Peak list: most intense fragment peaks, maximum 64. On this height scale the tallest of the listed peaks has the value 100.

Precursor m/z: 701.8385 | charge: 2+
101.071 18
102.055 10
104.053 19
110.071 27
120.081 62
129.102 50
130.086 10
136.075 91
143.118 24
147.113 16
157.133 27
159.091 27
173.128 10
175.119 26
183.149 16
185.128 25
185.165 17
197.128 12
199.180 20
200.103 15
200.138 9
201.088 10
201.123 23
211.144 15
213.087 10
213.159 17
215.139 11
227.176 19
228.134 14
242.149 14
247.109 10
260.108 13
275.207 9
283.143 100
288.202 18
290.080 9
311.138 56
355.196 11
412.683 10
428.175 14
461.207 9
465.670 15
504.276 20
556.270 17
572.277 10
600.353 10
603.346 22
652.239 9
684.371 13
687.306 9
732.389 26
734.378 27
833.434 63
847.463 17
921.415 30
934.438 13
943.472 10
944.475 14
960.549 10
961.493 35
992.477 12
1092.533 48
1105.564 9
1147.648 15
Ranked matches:
* FYMQTEVSELR 99%
Calculated mass: 1401.6599 Da
Precursor error: +1.8 ppm
Intensity explained: 45%
Bonds covered: 8 of 10
Observed mass: 1401.662 Da
Order taken from the database: F1-Y2, S8-E9
Fragment matches: imm(Q) (101.07) | imm(E) (102.06) | imm(M) (104.05) | imm(F) (120.08) | imm(Y) (136.08) | y1 (175.12) | a2 (283.14) | y2 (288.20) | b2 (311.14) | y4 (504.28) | y5 (603.35) | y6 (732.39) | y7 (833.43) | y8 (961.49) | y9 (1092.53)

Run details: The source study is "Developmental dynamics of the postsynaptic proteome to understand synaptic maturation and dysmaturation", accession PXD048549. The study covers Callithrix jacchus and Mus musculus. Recorded for this sample: health: normal; time: adult; extract: postsynaptic density fraction. Digestion protease: trypsin. Acquired on Q Exactive HF-X with HCD.